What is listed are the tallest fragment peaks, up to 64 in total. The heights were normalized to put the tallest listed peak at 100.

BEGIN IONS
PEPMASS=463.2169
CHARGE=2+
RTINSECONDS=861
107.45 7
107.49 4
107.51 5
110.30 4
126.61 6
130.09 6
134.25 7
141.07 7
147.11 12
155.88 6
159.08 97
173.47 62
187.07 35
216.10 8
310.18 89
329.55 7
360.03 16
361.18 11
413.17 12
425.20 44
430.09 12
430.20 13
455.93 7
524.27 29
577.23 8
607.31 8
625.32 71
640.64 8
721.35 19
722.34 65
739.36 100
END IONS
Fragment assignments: {"y1 +K": 147.11, "y2 +Y": 310.18, "y3 +D": 425.20, "y4 +V": 524.27, "y5 +T": 625.32, "y6 +N": 739.36, "b2 +DA": 187.07, "y1-NH3": 130.09, "y5-H2O": 607.31, "y6-H2O": 721.35, "y6-NH3": 722.34, "y6-H2O²⁺": 361.18, "a2": 159.08, "internal NT": 216.10, "internal NTVD": 430.20}
Ranked matches:
1) DANTVDYK | firm
Elemental formula: C39H60N10O16
Precursor error: +0.4 ppm
Bonds covered: 6 of 7
Protein: 40S ribosomal protein S7 (rps7, B6JZK6)
Organism: Schizosaccharomyces japonicus
Measured neutral mass: 924.419 Da
Residues whose order the peaks leave open: D1-A2

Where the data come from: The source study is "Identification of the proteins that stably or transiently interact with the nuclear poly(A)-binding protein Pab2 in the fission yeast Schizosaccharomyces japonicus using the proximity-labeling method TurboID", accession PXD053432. Sample: Schizosaccharomyces japonicus. The sample: material: vegetative cells; genotype: parental strain (untagged); treatment: no bait (parental control); extract: streptavidin enrichment of biotinylated proteins. Peptides were generated by digestion with trypsin. These are HCD spectra acquired on Orbitrap Fusion.